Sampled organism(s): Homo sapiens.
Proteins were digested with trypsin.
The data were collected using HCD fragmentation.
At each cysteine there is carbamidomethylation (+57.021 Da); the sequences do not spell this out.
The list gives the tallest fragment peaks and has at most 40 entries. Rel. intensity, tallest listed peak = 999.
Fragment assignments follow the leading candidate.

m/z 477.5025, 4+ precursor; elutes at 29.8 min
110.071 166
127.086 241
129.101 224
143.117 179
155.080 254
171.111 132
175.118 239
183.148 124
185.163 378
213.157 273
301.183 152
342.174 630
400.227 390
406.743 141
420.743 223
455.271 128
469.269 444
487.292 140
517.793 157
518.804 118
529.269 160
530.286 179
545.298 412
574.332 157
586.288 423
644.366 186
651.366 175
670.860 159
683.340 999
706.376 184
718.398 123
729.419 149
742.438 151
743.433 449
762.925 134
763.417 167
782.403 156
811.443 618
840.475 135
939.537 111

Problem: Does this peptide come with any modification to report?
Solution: No, none.

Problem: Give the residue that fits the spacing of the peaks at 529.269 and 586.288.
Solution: The observed gap, 57.019, agrees with the residue mass of glycine (G), 57.021.

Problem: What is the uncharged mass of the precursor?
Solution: The neutral mass is 1905.981 Da, from (m/z − 1.00728) × 4.

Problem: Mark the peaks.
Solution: 175.118 [y1+], 400.227 [y4+], 529.269 [y5+], 586.288 [y6+], 683.340 [y7+], 342.174 [y7++], 782.403 [y8+], 670.860 [y13++], 706.376 [y14++], 811.443 [y16++], 127.086 [int GP-CO], 155.080 [int GP], 110.071 [immonium H]

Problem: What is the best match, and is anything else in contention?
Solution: MGPPLAPRPAHVPGEAGPR
Confidence: 0.99

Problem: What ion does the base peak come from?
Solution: m/z 683.340 is labelled y7+, which refers to the last 7 residues (PGEAGPR), charge 1+.